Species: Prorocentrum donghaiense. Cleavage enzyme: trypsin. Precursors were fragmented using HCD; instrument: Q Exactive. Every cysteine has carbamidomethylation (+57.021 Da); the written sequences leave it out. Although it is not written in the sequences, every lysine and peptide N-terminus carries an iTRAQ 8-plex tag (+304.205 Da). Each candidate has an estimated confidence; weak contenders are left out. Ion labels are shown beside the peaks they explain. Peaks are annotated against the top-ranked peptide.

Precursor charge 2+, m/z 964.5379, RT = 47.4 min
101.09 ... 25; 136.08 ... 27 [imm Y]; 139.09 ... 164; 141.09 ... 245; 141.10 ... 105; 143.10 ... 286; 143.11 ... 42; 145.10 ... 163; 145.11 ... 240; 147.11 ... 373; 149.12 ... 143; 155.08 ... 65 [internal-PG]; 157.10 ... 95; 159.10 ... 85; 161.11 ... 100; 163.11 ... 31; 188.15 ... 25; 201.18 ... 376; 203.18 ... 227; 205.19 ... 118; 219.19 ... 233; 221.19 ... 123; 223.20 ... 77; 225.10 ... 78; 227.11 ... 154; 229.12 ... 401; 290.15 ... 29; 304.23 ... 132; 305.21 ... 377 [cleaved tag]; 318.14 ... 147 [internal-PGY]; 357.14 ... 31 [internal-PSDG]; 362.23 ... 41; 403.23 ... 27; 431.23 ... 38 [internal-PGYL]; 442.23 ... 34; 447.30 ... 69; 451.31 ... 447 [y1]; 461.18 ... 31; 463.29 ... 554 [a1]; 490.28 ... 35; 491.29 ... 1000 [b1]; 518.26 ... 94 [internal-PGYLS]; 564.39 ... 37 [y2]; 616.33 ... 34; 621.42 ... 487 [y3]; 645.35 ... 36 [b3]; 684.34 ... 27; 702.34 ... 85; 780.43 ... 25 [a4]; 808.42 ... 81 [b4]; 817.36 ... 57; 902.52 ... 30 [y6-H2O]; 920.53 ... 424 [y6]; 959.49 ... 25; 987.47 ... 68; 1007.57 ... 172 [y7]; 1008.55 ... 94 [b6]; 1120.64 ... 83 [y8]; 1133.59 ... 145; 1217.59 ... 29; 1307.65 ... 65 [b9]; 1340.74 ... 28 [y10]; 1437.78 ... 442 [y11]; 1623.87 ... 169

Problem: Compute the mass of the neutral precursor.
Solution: The value is 1927.061 Da, the product of (m/z − 1.00728) and 2.

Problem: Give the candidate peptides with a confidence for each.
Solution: WPGYLSPSDGIK
How sure: confident